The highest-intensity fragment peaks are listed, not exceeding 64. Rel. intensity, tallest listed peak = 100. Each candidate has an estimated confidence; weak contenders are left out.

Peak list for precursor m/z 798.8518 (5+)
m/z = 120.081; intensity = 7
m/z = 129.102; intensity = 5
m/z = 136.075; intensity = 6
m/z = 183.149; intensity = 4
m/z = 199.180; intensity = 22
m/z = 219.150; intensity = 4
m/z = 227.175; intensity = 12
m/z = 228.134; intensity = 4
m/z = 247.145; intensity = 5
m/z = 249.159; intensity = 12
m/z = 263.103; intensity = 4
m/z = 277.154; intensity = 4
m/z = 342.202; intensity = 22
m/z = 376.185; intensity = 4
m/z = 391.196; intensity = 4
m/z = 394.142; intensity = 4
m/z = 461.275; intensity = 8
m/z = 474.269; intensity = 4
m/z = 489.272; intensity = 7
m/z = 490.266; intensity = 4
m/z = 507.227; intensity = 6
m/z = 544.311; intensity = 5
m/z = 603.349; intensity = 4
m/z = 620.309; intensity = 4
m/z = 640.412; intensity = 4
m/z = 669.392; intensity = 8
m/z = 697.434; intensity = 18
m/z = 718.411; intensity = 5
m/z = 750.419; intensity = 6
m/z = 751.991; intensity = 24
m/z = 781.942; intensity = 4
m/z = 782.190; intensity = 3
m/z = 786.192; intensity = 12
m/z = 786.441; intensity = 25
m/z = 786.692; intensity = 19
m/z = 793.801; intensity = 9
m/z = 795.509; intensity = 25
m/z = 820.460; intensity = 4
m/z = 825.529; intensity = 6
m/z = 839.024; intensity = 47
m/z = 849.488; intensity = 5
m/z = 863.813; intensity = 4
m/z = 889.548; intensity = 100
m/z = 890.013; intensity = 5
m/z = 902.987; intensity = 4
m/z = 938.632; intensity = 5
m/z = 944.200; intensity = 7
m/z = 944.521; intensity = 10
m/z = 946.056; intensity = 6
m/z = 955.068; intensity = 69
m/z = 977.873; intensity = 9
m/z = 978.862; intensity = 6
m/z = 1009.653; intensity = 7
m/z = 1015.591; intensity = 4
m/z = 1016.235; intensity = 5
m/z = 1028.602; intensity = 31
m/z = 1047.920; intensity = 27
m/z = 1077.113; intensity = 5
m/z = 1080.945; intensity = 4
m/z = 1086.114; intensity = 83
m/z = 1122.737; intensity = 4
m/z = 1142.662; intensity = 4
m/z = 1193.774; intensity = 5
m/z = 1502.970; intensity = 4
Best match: IYGGLVFVPLTGALMGEINKLSKNHPPLNLVEATQKK 0.90
Formula: C183H301N47O50S
Mass error: +1.3 ppm
Bonds covered: 9 of 36
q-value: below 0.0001
Protein: Trypsin-like protein serine protease typically periplasmic contain C-terminal PDZ domain-like protein (Amuc_0670, B2UPX2)
Position in protein: 393-429
Protein's organism: Akkermansia muciniphila
Measured neutral mass: 3989.223 Da
Stretches of unproven order: I1-Y2, L5-V6, P9-L10, G12-L14, M15-H25, P26-K37
Assignments:
m/z = 120.081; intensity = 7; id = immonium F
m/z = 129.102; intensity = 5; id = y1-H2O
m/z = 136.075; intensity = 6; id = immonium Y
m/z = 183.149; intensity = 4; id = unknown
m/z = 199.180; intensity = 22; id = unknown
m/z = 219.150; intensity = 4; id = unknown
m/z = 227.175; intensity = 12; id = unknown
m/z = 228.134; intensity = 4; id = unknown
m/z = 247.145; intensity = 5; id = unknown
m/z = 249.159; intensity = 12; id = a2
m/z = 263.103; intensity = 4; id = unknown
m/z = 277.154; intensity = 4; id = b2
m/z = 342.202; intensity = 22; id = unknown
m/z = 376.185; intensity = 4; id = unknown
m/z = 391.196; intensity = 4; id = b4
m/z = 394.142; intensity = 4; id = unknown
m/z = 461.275; intensity = 8; id = unknown
m/z = 474.269; intensity = 4; id = unknown
m/z = 489.272; intensity = 7; id = unknown
m/z = 490.266; intensity = 4; id = unknown
m/z = 507.227; intensity = 6; id = unknown
m/z = 544.311; intensity = 5; id = unknown
m/z = 603.349; intensity = 4; id = b6
m/z = 620.309; intensity = 4; id = unknown
m/z = 640.412; intensity = 4; id = unknown
m/z = 669.392; intensity = 8; id = y12++
m/z = 697.434; intensity = 18; id = unknown
m/z = 718.411; intensity = 5; id = unknown
m/z = 750.419; intensity = 6; id = b7
m/z = 751.991; intensity = 24; id = unknown
m/z = 781.942; intensity = 4; id = unknown
m/z = 782.190; intensity = 3; id = unknown
m/z = 786.192; intensity = 12; id = unknown
m/z = 786.441; intensity = 25; id = y7-NH3
m/z = 786.692; intensity = 19; id = unknown
m/z = 793.801; intensity = 9; id = unknown
m/z = 795.509; intensity = 25; id = unknown
m/z = 820.460; intensity = 4; id = unknown
m/z = 825.529; intensity = 6; id = unknown
m/z = 839.024; intensity = 47; id = unknown
m/z = 849.488; intensity = 5; id = b8
m/z = 863.813; intensity = 4; id = y23+++
m/z = 889.548; intensity = 100; id = unknown
m/z = 890.013; intensity = 5; id = unknown
m/z = 902.987; intensity = 4; id = unknown
m/z = 938.632; intensity = 5; id = unknown
m/z = 944.200; intensity = 7; id = y26+++
m/z = 944.521; intensity = 10; id = unknown
m/z = 946.056; intensity = 6; id = unknown
m/z = 955.068; intensity = 69; id = unknown
m/z = 977.873; intensity = 9; id = y27+++
m/z = 978.862; intensity = 6; id = unknown
m/z = 1009.653; intensity = 7; id = unknown
m/z = 1015.591; intensity = 4; id = unknown
m/z = 1016.235; intensity = 5; id = unknown
m/z = 1028.602; intensity = 31; id = unknown
m/z = 1047.920; intensity = 27; id = y29+++
m/z = 1077.113; intensity = 5; id = unknown
m/z = 1080.945; intensity = 4; id = y30+++
m/z = 1086.114; intensity = 83; id = unknown
m/z = 1122.737; intensity = 4; id = unknown
m/z = 1142.662; intensity = 4; id = b11-H2O
m/z = 1193.774; intensity = 5; id = unknown
m/z = 1502.970; intensity = 4; id = unknown
Probably co-isolated: LLDFMTSSPVIAIALKGPGVIVR, 3+, precursor 799.80. Ions: 227.175 -> b2 | 342.202 -> b3 | 489.272 -> b4 | 620.309 -> b5 | 640.412 -> y6 | 697.434 -> y7 | 825.529 -> y8 | 1009.653 -> y10 | 1122.737 -> y11 | 1193.774 -> y12 | 1502.970 -> y15

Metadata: Sample species: Akkermansia muciniphila ATCC BAA-835. Sample details: strain: MucT (ATCC BAA-835); material: cells; medium: basal medium; treatment: vehicle control; time: 12 h. Protease used: trypsin. Data were collected with HCD fragmentation on Orbitrap Exploris 480.